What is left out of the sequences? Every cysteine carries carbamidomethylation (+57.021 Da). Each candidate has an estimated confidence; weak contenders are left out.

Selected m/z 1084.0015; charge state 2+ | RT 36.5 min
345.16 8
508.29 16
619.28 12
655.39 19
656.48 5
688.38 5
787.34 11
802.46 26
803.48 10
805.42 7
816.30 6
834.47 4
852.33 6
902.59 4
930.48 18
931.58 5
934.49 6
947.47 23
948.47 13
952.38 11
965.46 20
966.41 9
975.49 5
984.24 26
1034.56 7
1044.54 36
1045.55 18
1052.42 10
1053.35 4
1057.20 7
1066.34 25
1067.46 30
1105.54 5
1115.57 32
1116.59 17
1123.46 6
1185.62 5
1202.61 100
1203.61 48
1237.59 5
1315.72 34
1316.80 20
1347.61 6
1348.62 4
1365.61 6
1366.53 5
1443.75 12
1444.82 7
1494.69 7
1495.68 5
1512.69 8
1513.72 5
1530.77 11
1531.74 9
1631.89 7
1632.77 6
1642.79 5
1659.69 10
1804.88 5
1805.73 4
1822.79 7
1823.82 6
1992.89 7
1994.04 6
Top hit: EAYGDTSQLSANQFFYGLR
Probability correct: 0.99
Modifications: none
Chemical formula: C97H139N25O32
Precursor mass error: -6.2 ppm
Explained intensity: 84%
Neutral mass: 2165.988 Da
Order not fixed by the main ion series: E1-A2, G4-D5, G17-L18
Fragment matches:
* 345.16 = y3
* 508.29 = y4
* 619.28 = b6-H2O
* 655.39 = y5
* 656.48 = y5 M+1
* 802.46 = y6
* 803.48 = y6 M+1
* 834.47 = b8-H2O
* 852.33 = b8
* 902.59 = y16²⁺
* 930.48 = y7
* 931.58 = y7 M+1
* 947.47 = b9-H2O
* 948.47 = b9-H2O M+1
* 965.46 = b9
* 966.41 = b9 M+1
* 984.24 = y17²⁺
* 1034.56 = b10-H2O
* 1044.54 = y8
* 1045.55 = y8 M+1
* 1052.42 = b10
* 1053.35 = b10 M+1
* 1105.54 = b11-H2O
* 1115.57 = y9
* 1116.59 = y9 M+1
* 1123.46 = b11
* 1185.62 = y10-NH3
* 1202.61 = y10
* 1203.61 = y10 M+1
* 1237.59 = b12
* 1315.72 = y11
* 1316.80 = y11 M+1
* 1347.61 = b13-H2O
* 1365.61 = b13
* 1366.53 = b13 M+1
* 1443.75 = y12
* 1444.82 = y12 M+1
* 1494.69 = b14-H2O
* 1512.69 = b14
* 1530.77 = y13
* 1531.74 = y13 M+1
* 1631.89 = y14
* 1632.77 = y14 M+1
* 1642.79 = b15-NH3
* 1659.69 = b15
* 1804.88 = b16-H2O
* 1822.79 = b16
* 1823.82 = b16 M+1
* 1992.89 = b18
* 1994.04 = b18 M+1

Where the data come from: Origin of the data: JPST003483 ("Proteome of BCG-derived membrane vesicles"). Species sampled: Mycobacterium tuberculosis variant bovis BCG. Experimental condition: strain: BCG; material: membrane vesicles; extract: SDS-PAGE in-gel tryptic digest. The digesting enzyme was trypsin. Instrument: LTQ Orbitrap Velos Pro. Fragments were measured at unit resolution, so match them within 0.5 m/z.